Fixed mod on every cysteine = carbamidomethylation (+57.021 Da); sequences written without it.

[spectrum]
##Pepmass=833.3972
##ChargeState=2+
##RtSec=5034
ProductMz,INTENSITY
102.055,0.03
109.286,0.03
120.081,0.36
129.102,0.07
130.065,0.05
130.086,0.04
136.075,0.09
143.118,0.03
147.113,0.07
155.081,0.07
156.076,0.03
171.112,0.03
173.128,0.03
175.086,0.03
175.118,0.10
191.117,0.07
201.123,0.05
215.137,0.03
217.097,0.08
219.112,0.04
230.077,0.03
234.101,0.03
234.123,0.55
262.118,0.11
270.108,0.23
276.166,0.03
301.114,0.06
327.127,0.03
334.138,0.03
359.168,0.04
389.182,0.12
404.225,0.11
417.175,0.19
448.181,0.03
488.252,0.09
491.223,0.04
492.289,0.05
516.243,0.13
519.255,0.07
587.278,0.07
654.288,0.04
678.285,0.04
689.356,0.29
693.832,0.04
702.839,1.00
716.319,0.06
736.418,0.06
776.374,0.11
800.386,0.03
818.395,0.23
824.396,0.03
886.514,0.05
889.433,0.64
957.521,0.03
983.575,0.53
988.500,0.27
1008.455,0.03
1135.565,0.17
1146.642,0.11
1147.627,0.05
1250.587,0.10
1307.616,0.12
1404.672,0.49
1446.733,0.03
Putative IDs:
* NFPGDFVAEGLDQTR | very high, 99%
Modified residues: none; Mass error: +0.2 ppm; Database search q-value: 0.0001; Observed mass: 1664.780 Da
Peak annotations: 175.118 (y1), 276.166 (y2), 404.225 (y3), 519.255 (y4), 689.356 (y6), 818.395 (y7), 889.433 (y8), 988.500 (y9), 1135.565 (y10), 1250.587 (y11), 1307.616 (y12), 1404.672 (y13), 702.839 (y13²⁺), 776.374 (y14²⁺), 262.118 (b2), 359.168 (b3), 678.285 (b6), 800.386 (y7-H2O), 693.832 (y13-H2O²⁺), 234.123 (a2), 824.396 (precursor-H2O²⁺), 143.118 (internal-VA-CO), 155.081 (internal-PG), 171.112 (internal-VA), 270.108 (internal-PGD), 417.175 (internal-FPGD), 516.243 (internal-PGDFV), 587.278 (internal-PGDFVA), 102.055 (imm E), 120.081 (imm F)

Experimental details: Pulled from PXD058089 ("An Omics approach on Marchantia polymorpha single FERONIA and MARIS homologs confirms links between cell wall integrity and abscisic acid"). Species sampled: Marchantia polymorpha. Digestion was done with trypsin. Instrument: Q Exactive Plus, HCD.